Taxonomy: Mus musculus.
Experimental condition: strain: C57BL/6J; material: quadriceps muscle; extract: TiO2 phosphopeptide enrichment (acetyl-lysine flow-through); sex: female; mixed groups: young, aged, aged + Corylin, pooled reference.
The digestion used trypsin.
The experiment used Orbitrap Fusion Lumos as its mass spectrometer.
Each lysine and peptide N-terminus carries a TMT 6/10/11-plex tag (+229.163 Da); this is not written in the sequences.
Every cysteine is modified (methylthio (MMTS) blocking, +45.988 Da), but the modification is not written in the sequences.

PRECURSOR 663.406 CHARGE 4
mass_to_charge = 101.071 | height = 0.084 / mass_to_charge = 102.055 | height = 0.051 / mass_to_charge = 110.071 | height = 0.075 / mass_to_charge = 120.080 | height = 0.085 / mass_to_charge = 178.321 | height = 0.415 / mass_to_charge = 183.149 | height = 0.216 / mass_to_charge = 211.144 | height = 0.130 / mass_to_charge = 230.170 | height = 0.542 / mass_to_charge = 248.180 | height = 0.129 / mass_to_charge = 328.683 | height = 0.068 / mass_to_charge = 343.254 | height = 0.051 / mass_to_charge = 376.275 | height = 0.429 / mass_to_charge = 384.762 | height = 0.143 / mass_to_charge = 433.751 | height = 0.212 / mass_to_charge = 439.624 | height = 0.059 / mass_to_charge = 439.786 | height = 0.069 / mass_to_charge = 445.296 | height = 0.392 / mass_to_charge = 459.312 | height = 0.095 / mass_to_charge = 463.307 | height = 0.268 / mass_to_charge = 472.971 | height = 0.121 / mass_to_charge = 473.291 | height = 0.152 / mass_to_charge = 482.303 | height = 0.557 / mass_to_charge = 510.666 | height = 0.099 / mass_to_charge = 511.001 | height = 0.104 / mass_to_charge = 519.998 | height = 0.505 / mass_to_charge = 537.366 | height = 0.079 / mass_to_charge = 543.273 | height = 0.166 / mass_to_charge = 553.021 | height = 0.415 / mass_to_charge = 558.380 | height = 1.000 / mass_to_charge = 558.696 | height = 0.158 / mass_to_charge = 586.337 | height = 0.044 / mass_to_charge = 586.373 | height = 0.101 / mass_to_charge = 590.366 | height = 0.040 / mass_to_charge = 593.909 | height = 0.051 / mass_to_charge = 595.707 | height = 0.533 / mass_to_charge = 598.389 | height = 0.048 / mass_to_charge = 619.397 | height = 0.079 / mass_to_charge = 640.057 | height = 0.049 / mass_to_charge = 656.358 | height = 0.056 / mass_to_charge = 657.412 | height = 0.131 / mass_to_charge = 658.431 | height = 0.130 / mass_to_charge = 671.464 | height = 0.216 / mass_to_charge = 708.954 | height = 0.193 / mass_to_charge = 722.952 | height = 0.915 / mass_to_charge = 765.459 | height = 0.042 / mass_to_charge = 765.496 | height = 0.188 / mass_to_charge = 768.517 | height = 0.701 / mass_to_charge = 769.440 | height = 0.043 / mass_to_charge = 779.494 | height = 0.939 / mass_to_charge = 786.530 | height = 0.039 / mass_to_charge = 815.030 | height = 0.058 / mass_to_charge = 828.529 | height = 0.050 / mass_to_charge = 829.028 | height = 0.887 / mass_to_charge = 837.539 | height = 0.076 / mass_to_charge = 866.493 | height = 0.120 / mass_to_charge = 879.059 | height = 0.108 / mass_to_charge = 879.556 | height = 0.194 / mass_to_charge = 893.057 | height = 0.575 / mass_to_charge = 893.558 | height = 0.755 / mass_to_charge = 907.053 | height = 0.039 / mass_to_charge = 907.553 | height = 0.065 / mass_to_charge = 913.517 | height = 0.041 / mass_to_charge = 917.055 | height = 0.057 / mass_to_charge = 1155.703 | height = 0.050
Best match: KKELEEIVQPIIS[+79.9663]K
Posterior probability: 99%
PTMs: phosphorylation on S13
Molecular formula: C107[13C]16H213N22[15N]4O34P
Matched intensity: 75%
Bonds covered: 11 of 13
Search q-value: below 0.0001
From protein: Endoplasmic reticulum chaperone BiP (Hspa5, P20029)
Protein positions: 621-634
Organism: Mus musculus
Precursor neutral mass: 2649.595 Da
Order taken from the database: K1-E3
Interpreted peaks: [(558.38, "y3-H3PO4+"), (779.49, "b7++"), (722.95, "b6++"), (829.03, "b8++"), (893.56, "b9++ M+1"), (768.52, "y5-H3PO4+"), (893.06, "b9++"), (482.30, "b6+++"), (230.17, "cleaved tag"), (595.71, "b9+++"), (520.00, "b7+++"), (376.28, "y1+"), (553.02, "b8+++"), (445.30, "y2-H3PO4+"), (671.46, "y4-H3PO4+"), (183.15, "internal PI-CO"), (433.75, "y5++"), (543.27, "y2+"), (384.76, "y5-H3PO4++"), (658.43, "b5++"), (211.14, "internal PI"), (866.49, "y5+"), (101.07, "imm(Q)"), (537.37, "b3++"), (328.68, "y3++"), (656.36, "y3+"), (102.06, "imm(E)"), (593.91, "b4++"), (769.44, "y4+")]